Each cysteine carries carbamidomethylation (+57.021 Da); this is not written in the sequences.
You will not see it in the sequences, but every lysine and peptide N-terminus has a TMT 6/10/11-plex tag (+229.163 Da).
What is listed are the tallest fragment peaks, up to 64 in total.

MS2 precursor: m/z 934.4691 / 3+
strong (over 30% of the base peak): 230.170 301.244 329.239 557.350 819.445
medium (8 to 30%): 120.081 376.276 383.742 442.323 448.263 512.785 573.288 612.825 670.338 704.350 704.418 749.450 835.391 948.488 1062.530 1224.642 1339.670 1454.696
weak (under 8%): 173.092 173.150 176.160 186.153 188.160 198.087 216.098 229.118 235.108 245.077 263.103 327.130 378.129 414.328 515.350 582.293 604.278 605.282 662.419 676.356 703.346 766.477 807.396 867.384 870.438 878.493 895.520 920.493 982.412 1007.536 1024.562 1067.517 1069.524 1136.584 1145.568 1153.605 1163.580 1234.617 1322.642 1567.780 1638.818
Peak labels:
- imm. F, 120.081
- int(TA), 173.092
- int(NT-18), 198.087
- int(NT), 216.098
- int(ID), 229.118
- whole tag, 230.170
- int(SF), 235.108
- int(DE), 245.077
- int(DF), 263.103
- a1, 301.244
- b1, 329.239
- y1, 376.276
- int(DFD), 378.129
- y4^2, 383.742
- a2, 414.328
- b2, 442.323
- y5^2, 448.263
- y6^2, 512.785
- y2-17, 515.350
- b3, 557.350
- y8^2, 612.825
- y3-17, 662.419
- y9^2, 670.338
- b4, 704.418
- y4-17, 749.450
- y4, 766.477
- b5, 819.445
- y13^2, 870.438
- y5-17, 878.493
- y5, 895.520
- a6, 920.493
- b6, 948.488
- y6-17, 1007.536
- y6, 1024.562
- b7, 1062.530
- y7-17, 1136.584
- b8-18, 1145.568
- y7, 1153.605
- b8, 1163.580
- y8, 1224.642
- b9, 1234.617
- y9-17, 1322.642
- y9, 1339.670
- y10, 1454.696
- y11, 1567.780
- y12, 1638.818
Top candidate: VIDFDENTALDDAEEESFRK
ID confidence: 99%
Modified residues: only the fixed ones | Formula: C116[13C]8H191N27[15N]2O44 | Error: +1.6 ppm | Share of listed intensity explained: 85% | Bond coverage: 17 of 19 | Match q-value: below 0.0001 | Source protein: Reticulocalbin-2 (RCN2, Q14257) | Organism: Homo sapiens | Observed mass: 2800.385 Da | Stretches of unproven order: S17-R19

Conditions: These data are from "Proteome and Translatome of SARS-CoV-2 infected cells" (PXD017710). Source species: Homo sapiens. Conditions of this sample: run type: fraction series; material: cells; fraction: 2. Cleavage enzyme: trypsin. Precursors were fragmented using HCD; instrument: Q Exactive HF.